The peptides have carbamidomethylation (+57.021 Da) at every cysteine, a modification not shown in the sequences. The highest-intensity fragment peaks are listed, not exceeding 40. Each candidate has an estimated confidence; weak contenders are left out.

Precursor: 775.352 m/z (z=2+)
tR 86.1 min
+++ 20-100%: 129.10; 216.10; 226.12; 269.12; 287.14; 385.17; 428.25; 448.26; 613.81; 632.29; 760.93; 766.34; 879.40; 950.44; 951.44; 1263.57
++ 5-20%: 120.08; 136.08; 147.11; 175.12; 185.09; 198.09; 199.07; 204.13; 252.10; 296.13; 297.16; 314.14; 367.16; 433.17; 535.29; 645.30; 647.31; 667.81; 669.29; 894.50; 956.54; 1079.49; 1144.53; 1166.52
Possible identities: {"QSAPSEAPSCSPFGK": "99%"}
PTMs: only the fixed ones
Chemical formula: C65H100N18O24S
Monoisotopic mass: 1548.6879 Da
Share of listed intensity explained: 61%
Bonds covered: 10 of 14
Protein match: 55 kDa erythrocyte membrane protein (MPP1, Q00013)
Position in protein: 233-247
Organism: Homo sapiens
Annotated peaks: 120.08 = immonium F; 129.10 = y1-H2O; 147.11 = y1; 185.09 = internal-PS; 198.09 = b2-H2O; 199.07 = b2-NH3; 204.13 = y2; 216.10 = b2; 269.12 = b3-H2O; 287.14 = b3; 296.13 = internal-PSE-H2O; 314.14 = internal-PSE; 367.16 = b4-NH3; 385.17 = internal-APSE; 448.26 = y4; 535.29 = y5; 632.29 = y12 2+; 667.81 = y13 2+; 766.34 = precursor-H2O 2+; 879.40 = y8; 950.44 = y9; 1079.49 = y10; 1166.52 = y11; 1263.57 = y12

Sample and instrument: The sample derives from Homo sapiens. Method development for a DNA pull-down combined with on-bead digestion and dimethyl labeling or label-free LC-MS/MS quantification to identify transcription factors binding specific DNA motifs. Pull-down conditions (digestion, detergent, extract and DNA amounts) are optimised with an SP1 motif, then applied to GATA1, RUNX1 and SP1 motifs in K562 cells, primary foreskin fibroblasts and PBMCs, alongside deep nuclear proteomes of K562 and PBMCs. The sample: material: peripheral blood mononuclear cell nuclear extract; treatment: none (nuclear proteome); extract: nuclear extract, FASP digest; method: label-free, UPS2 spike-in. Fragmentation method: HCD.